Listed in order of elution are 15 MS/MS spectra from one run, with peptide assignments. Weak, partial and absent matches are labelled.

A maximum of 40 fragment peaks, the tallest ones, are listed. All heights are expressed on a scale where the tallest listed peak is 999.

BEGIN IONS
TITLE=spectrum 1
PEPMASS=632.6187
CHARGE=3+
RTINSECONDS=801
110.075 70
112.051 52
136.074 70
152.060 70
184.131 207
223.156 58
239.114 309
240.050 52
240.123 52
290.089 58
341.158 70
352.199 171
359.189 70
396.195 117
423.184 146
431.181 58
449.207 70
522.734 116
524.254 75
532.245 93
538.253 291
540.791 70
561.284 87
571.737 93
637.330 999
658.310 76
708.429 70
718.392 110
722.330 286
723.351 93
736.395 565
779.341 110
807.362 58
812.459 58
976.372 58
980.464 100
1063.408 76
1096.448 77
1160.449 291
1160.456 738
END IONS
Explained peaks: 423.184 = y3 +M[+15.9949]EK, 722.330 = y6 +PTT, 976.372 = y8 +SS[+79.9663], 1063.408 = y9 +S, 1160.456 = y10 +P, 239.114 = b2 +TH, 352.199 = b3 +L, 538.253 = b5 +AD, 637.330 = b6 +V, 736.395 = b7 +V, 561.284 = y5-CH4SO, 718.392 = b7-H2O
Candidates, best first:
#1 THLADVVPSSS[+79.9663]PTTM[+15.9949]EK 85%
#2 THLADVVPSS[+79.9663]SPTTM[+15.9949]EK 15%
Mods: phosphorylation on S11 and oxidation on M15

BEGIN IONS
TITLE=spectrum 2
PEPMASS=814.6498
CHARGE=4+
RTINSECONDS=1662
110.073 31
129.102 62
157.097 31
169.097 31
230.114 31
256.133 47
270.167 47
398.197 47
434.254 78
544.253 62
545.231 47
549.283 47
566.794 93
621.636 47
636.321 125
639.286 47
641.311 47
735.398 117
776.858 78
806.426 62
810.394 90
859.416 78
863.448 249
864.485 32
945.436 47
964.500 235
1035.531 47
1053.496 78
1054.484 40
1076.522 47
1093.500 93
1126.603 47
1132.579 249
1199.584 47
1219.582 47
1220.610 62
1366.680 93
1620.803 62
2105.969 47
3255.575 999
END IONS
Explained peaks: 434.254 = y4, 549.283 = y5 +D, 636.321 = y6 +S, 735.398 = y7 +V, 806.426 = y8 +A, 863.448 = y9 +G, 964.500 = y10 +T, 1035.531 = y11 +A, 1132.579 = y12 +P, 566.794 = y12²⁺, 1366.680 = y14 +FS, 859.416 = b9, 1093.500 = b11 +YA, 776.858 = b15²⁺, 945.436 = b18²⁺ +HSI, 129.102 = y1-H2O, 2105.969 = b20-H2O, 1053.496 = b20-H2O²⁺, 810.394 = p-NH3⁴⁺, 3255.575 = p, 169.097 = internal PA, 230.114 = internal ATG, 110.073 = imm H
Candidates, best first:
#1 KTDGSTTPAYAHGQHHSIFSPATGAVSDSSLK 90%
Mods: none

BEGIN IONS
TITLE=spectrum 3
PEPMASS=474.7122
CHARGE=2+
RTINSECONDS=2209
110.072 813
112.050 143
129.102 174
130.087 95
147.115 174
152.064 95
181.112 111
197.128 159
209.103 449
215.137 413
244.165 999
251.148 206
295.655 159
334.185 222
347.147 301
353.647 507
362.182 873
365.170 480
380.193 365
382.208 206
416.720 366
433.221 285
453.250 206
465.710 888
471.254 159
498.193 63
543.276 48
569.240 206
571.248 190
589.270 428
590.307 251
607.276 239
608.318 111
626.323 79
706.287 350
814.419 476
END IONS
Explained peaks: 147.115 = y1 +K, 244.165 = y2 +P, 498.193 = y4 +SS[+79.9663], 569.240 = y5 +A, 706.287 = y6 +H, 353.647 = y6²⁺, 380.193 = b3 +ELH, 129.102 = y1-H2O, 130.087 = y1-NH3, 471.254 = y5-H3PO4, 608.318 = y6-H3PO4, 362.182 = b3-H2O, 433.221 = b4-H2O, 607.276 = b6-H3PO4, 215.137 = a2, 465.710 = p-H2O²⁺, 209.103 = internal HA, 251.148 = internal LH, 110.072 = imm H
Candidates, best first:
#1 ELHASS[+79.9663]PK 85%
#2 ELHAS[+79.9663]SPK 15%
Mods: phosphorylation on S6

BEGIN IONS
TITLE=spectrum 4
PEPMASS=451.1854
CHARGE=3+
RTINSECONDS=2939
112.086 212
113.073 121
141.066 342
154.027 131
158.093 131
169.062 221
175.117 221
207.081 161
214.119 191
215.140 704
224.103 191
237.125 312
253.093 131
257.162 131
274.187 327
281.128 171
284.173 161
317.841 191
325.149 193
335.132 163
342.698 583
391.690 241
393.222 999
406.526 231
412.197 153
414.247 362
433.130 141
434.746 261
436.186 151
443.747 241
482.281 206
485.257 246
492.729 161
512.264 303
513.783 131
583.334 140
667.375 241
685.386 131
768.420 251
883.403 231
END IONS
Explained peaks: 175.117 = y1 +R, 274.187 = y2 +V, 391.690 = y7²⁺, 883.403 = y8 +T, 492.729 = y9²⁺ +T, 158.093 = y1-NH3, 257.162 = y2-NH3, 414.247 = y4-H3PO4, 342.698 = y7-H3PO4²⁺, 393.222 = y8-H3PO4²⁺, 443.747 = y9-H3PO4²⁺, 169.062 = b2-H2O, 112.086 = imm R-NH3
Candidates, best first:
#1 EGT[+79.9663]TTGGRGT[+79.9663]VR 95%
Mods: phosphorylation on T3 and phosphorylation on T10

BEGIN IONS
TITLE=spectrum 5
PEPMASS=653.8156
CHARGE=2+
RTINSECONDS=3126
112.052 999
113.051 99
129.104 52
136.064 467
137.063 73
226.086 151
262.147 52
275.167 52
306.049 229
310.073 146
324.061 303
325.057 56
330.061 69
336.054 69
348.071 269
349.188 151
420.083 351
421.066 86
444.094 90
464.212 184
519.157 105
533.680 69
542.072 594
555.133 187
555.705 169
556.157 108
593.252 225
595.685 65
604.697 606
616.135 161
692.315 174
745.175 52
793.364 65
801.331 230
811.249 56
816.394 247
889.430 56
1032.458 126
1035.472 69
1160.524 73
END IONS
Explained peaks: 275.167 = y2 +QK, 816.394 = b7, 1032.458 = b9 +SE, 1160.524 = b10 +Q
Candidates, best first:
#1 DRLSQTDSEQK 90%
Mods: none

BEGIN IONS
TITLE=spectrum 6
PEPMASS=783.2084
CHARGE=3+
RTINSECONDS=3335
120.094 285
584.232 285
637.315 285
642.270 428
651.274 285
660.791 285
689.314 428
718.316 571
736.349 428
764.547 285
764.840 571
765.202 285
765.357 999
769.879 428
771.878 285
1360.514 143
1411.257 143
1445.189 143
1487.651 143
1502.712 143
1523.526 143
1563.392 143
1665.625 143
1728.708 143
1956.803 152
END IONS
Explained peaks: none
Candidates, best first: no peptide assigned

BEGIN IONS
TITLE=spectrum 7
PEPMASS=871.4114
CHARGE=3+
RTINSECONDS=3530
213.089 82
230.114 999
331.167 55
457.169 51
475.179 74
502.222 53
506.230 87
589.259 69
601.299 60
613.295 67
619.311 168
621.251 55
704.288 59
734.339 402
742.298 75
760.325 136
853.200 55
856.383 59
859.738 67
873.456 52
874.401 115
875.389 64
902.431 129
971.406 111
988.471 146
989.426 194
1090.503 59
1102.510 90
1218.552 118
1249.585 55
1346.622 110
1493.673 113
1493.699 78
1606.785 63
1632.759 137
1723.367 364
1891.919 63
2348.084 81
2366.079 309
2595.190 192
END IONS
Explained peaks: none
Candidates, best first: unassigned

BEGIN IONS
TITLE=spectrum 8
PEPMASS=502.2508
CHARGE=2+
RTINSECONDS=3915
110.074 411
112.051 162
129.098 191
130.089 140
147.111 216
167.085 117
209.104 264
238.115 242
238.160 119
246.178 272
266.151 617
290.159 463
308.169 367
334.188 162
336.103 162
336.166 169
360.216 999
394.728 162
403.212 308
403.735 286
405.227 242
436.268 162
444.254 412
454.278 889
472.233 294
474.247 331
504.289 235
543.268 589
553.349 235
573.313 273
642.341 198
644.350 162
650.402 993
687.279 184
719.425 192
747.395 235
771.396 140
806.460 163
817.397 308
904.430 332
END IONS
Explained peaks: 147.111 = y1 +K, 246.178 = y2 +V, 454.278 = y4 +HA, 553.349 = y5 +V, 650.402 = y6 +P, 817.397 = y7 +S[+79.9663], 904.430 = y8 +S, 687.279 = b6, 130.089 = y1-NH3, 436.268 = y4-H2O, 719.425 = y7-H3PO4, 360.216 = y7-H3PO4²⁺, 806.460 = y8-H3PO4, 403.735 = y8-H3PO4²⁺, 209.104 = internal HA, 308.169 = internal VHA, 334.188 = internal PVH, 405.227 = internal PVHA, 110.074 = imm H
Candidates, best first:
#1 VSS[+79.9663]PVHAVK 99%
Mods: phosphorylation on S3

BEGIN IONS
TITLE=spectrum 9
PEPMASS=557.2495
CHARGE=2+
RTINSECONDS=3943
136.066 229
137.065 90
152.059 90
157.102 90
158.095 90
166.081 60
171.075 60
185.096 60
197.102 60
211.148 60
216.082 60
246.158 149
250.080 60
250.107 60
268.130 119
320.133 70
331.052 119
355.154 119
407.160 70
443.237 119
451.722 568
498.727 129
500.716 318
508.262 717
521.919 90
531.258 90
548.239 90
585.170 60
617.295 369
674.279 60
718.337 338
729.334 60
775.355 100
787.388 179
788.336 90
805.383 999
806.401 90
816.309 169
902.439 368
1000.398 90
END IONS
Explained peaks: 246.158 = y2 +AR, 816.309 = y7, 1000.398 = y9 +PS, 500.716 = y9²⁺, 211.148 = b2 +IP, 158.095 = y1-NH3, 443.237 = y4-H2O, 531.258 = y5-NH3, 617.295 = y6-H3PO4, 718.337 = y7-H3PO4, 805.383 = y8-H3PO4, 902.439 = y9-H3PO4, 451.722 = y9-H3PO4²⁺, 508.262 = p-H3PO4²⁺, 548.239 = p-H2O²⁺
Candidates, best first:
#1 IPSTS[+79.9663]SQSAR 40%
#2 IPSTSSQS[+79.9663]AR 25%
#3 IPSTSS[+79.9663]QSAR 20%
#4 IPST[+79.9663]SSQSAR 5%

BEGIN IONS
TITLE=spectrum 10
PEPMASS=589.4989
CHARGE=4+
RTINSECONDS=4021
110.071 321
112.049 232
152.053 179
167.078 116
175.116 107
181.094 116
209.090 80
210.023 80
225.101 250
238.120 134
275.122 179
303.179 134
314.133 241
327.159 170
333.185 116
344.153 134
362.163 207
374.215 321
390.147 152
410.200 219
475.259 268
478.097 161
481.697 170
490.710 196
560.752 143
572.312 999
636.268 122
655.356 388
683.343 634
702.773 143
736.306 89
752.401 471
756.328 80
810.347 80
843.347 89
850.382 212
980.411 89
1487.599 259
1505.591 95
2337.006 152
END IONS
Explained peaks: 175.116 = y1 +R, 303.179 = y3 +GA, 374.215 = y4 +A, 475.259 = y5 +T, 572.312 = y6 +P, 850.382 = y8 +PT[+79.9663], 225.101 = b2 +HS, 362.163 = b3 +H, 167.078 = b4³⁺ +H, 636.268 = b5 +H, 810.347 = b7 +SS, 702.773 = b13²⁺, 1505.591 = b14 +T, 655.356 = y7-H3PO4, 736.306 = y7-NH3, 752.401 = y8-H3PO4, 344.153 = b3-H2O, 980.411 = b9-H3PO4, 490.710 = b9-H3PO4²⁺, 1487.599 = b14-H2O, 843.347 = b16-H3PO4²⁺, 110.071 = imm H
Candidates, best first:
#1 HSHHHSSST[+79.9663]PSAATPT[+79.9663]PTAGAR 50%
#2 HSHHHSSS[+79.9663]TPSAATPT[+79.9663]PTAGAR 30%
#3 HSHHHS[+79.9663]SSTPSAATPT[+79.9663]PTAGAR 5%
#4 HSHHHSS[+79.9663]STPSAATPT[+79.9663]PTAGAR 5%

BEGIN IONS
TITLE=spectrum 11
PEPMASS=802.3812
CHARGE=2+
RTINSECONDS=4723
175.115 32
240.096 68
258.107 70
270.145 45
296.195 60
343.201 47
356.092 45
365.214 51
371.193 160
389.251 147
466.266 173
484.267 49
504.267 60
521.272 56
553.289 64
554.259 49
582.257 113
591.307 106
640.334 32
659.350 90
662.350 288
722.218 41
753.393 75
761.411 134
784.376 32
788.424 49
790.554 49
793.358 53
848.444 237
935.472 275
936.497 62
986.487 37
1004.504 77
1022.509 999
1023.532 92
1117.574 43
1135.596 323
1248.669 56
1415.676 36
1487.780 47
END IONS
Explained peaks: 389.251 = y3 +TLR, 591.307 = y5 +SD, 662.350 = y6 +A, 761.411 = y7 +V, 848.444 = y8 +S, 935.472 = y9 +S, 1022.509 = y10 +S, 1135.596 = y11 +L, 1248.669 = y12 +L, 1415.676 = y13 +S[+79.9663], 356.092 = b3 +TSS[+79.9663], 582.257 = b5 +LL, 1004.504 = y10-H2O, 1117.574 = y11-H2O, 659.350 = y13-H3PO4²⁺, 258.107 = b3-H3PO4, 371.193 = b4-H3PO4, 554.259 = a5, 753.393 = p-H3PO4²⁺
Candidates, best first:
#1 TSS[+79.9663]LLSSSVASDTLR 90%
Mods: phosphorylation on S3

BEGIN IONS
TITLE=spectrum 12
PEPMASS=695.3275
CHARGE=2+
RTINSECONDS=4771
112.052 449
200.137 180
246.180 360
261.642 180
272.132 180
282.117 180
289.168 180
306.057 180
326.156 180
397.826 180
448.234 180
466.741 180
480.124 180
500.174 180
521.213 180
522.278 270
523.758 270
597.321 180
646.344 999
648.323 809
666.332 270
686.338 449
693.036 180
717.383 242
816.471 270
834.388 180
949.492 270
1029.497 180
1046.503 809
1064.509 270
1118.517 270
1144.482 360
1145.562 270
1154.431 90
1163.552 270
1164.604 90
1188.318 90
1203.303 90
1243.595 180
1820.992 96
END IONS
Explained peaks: 246.180 = y2 +VK, 448.234 = y4 +SD, 1118.517 = y10, 272.132 = b2 +RD, 522.278 = b4 +LH, 1144.482 = b10, 648.323 = b6-H3PO4, 1046.503 = b10-H3PO4, 523.758 = b10-H3PO4²⁺, 1145.562 = b11-H3PO4, 646.344 = p-H3PO4²⁺, 686.338 = p-H2O²⁺
Candidates, best first:
#1 RDLHGS[+79.9663]PVSDVK 90%
#2 RDLHGSPVS[+79.9663]DVK 10%
Mods: phosphorylation on S6

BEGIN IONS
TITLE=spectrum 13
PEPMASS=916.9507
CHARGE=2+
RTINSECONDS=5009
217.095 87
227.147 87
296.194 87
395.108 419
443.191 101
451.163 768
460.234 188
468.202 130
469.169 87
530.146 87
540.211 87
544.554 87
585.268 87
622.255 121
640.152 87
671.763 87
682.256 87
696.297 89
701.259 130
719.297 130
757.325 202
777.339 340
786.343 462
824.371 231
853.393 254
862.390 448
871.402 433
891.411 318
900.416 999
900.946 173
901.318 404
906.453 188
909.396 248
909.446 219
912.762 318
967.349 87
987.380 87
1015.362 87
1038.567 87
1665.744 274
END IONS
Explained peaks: none
Candidates, best first: no confident match

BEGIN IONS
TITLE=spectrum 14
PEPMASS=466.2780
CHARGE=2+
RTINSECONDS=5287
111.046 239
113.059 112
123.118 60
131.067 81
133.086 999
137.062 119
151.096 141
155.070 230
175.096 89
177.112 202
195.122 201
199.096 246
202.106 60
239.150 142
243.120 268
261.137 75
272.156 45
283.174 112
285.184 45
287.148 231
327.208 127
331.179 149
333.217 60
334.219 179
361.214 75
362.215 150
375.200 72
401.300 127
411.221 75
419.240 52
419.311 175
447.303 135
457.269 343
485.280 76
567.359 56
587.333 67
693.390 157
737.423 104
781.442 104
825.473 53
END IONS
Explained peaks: none
Candidates, best first: no peptide assigned

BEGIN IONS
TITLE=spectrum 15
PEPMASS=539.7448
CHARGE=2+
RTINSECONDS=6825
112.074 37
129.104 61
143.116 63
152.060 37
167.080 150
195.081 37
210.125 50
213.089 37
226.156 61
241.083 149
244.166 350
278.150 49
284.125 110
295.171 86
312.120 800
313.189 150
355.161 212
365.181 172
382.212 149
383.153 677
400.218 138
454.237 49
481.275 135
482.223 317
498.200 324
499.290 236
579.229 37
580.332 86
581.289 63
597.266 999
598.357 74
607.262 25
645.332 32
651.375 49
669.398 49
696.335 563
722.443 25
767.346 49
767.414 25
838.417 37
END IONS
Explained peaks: 244.166 = y2 +PK, 498.200 = y4 +SS[+79.9663], 597.266 = y5 +V, 696.335 = y6 +V, 838.417 = y8 +AA, 241.083 = b2 +[-17.0265]-QE, 312.120 = b3 +A, 383.153 = b4 +A, 482.223 = b5 +V, 581.289 = b6 +V, 129.104 = y1-H2O, 226.156 = y2-H2O, 313.189 = y3-H3PO4, 400.218 = y4-H3PO4, 499.290 = y5-H3PO4, 598.357 = y6-H3PO4, 669.398 = y7-H3PO4, 213.089 = a2, 284.125 = a3, 355.161 = a4
Candidates, best first:
#1 [-17.0265]-QEAAVVSS[+79.9663]PK 95%
Mods: cyclisation to pyroglutamate on the N-terminus and phosphorylation on S8

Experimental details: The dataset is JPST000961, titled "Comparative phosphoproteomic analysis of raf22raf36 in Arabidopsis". Taxon: Arabidopsis thaliana. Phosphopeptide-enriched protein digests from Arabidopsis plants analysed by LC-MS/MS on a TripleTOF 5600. Proteolysis was carried out with trypsin. Which instrument? TripleTOF 5600.